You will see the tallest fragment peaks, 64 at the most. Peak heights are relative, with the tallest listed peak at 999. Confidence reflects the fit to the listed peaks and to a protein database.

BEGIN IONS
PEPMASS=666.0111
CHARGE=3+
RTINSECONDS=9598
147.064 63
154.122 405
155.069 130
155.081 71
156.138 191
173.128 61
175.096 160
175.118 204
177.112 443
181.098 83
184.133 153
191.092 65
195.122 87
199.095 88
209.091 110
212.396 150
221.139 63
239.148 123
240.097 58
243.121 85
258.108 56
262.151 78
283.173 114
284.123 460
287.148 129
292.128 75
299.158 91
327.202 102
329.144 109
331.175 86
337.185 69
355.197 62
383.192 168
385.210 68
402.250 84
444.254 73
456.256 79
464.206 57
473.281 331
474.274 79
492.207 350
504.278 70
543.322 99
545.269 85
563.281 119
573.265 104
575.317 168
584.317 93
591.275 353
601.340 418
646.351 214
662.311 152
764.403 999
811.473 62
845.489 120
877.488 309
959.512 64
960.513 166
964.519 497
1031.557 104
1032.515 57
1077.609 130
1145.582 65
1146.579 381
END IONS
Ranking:
#1 [Gln->pyro-Glu]-QPGPEVAEQLSIYQANLR 0.99
PTMs: cyclisation to pyroglutamate on the N-terminus; Formula: C88H138N24O29; Calculated monoisotopic mass: 1995.0062 Da; Error: +2.7 ppm; Matched intensity: 52%; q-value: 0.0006; Residues the ladder does not order: Q1-P2, G3-E5, E8-Q9, A15-L17
Labelled peaks: 764.40 [y6], 964.52 [y8], 284.12 [internal-GPE], 601.34 [y5], 591.28 [b6], 492.21 [b5], 473.28 [y4], 877.49 [y7], 175.12 [y1], 383.19 [internal-GPEV], 662.31 [b7], 1077.61 [y9], 563.28 [a6], 209.09 [b2], 329.14 [internal-AEQ], 573.27 [b6-H2O], 584.32 [y5-NH3], 181.10 [a2], 456.26 [y4-NH3], 292.13 [internal-YQ], 155.08 [internal-PG], 240.10 [internal-EQ-H2O], 258.11 [internal-EQ]

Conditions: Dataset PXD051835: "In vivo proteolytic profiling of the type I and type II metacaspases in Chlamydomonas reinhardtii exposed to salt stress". This sample is of Chlamydomonas reinhardtii origin. Experimental condition: material: cells; extract: N-terminal peptides enriched by strong cation exchange; mix: wild type (light label) and metacaspase mutant (heavy label). The proteins had been digested by trypsin. Data were collected with HCD fragmentation on Q Exactive HF.